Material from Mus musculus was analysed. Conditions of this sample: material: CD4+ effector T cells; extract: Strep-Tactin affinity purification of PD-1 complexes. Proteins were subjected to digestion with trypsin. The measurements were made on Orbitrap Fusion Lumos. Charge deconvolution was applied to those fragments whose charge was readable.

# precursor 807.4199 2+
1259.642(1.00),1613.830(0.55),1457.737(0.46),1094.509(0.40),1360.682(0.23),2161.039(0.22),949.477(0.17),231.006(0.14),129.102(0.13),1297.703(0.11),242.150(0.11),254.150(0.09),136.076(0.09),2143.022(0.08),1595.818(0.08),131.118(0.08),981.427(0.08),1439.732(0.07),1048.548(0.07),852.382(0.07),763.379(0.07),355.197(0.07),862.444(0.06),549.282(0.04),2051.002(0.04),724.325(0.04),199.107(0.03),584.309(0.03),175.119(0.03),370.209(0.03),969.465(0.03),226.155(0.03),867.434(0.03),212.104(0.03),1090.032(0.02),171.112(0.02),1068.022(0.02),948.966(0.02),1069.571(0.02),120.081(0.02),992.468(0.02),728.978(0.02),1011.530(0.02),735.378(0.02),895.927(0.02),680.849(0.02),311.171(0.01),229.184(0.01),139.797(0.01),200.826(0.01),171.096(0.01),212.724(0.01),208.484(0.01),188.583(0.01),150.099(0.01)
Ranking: {"[Carbamidomethyl]-VPTPNVSVVDLTC[Carbamidomethyl]R": "probable"}
PTMs: carbamidomethylation on the N-terminus and carbamidomethylation on C13 | Chemical formula: C68H116N20O23S | Precursor error: +0.6 ppm | Matched intensity: 62% | Order not shown by the fragments: P4-N5, V9-D10, L11-C13
Assigned peaks: a1 at 129.102, internal PT-28 at 171.112, y1 at 175.119, internal PT at 199.107, internal PN at 212.104, a2 at 226.155, b2 at 254.150, internal PNV at 311.171, b3 at 355.197, y4 at 549.282, y12(2+) at 680.849, y6 at 763.379, y7 at 862.444, y8 at 949.477, y9 at 1048.548, y11 at 1259.642, y12 at 1360.682, b13 at 1439.732, y13 at 1457.737, parent at 1613.830